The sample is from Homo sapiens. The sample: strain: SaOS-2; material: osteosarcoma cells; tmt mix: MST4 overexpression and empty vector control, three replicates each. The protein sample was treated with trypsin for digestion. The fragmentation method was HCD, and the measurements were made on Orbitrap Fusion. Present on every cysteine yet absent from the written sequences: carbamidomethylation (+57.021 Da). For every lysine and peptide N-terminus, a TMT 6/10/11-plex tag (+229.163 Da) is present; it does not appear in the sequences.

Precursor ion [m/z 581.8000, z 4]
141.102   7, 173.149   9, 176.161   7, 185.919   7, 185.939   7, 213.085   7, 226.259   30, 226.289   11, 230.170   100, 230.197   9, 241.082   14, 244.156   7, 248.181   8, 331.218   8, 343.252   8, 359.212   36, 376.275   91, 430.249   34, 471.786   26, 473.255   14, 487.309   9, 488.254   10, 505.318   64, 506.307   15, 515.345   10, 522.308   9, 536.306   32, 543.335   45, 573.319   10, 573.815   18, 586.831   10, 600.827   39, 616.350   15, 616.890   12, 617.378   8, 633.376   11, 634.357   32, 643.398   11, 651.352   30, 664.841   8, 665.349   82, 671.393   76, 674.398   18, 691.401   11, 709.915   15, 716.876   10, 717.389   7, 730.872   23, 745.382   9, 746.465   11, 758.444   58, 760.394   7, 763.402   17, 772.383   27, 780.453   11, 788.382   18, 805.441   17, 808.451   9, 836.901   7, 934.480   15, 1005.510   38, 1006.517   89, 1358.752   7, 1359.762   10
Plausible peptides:
#1 EEPKEEEMTEEEK	firm
Chemical formula: C90[13C]12H165N18[15N]3O37S
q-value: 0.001
Order taken from the database: P3-K4
Identified fragments: 376.275: y1, 505.318: y2, 634.357: y3, 763.402: y4, 359.212: b1, 488.254: b2, 471.786: b4^2, 536.306: b5^2, 600.827: b6^2, 665.349: b7^2, 730.872: b8^2, 487.309: y2-18, 244.156: y2-18^2, 616.350: y3-18, 772.383: b9-18^2, 836.901: b10-18^2, 331.218: a1, 230.170: whole tag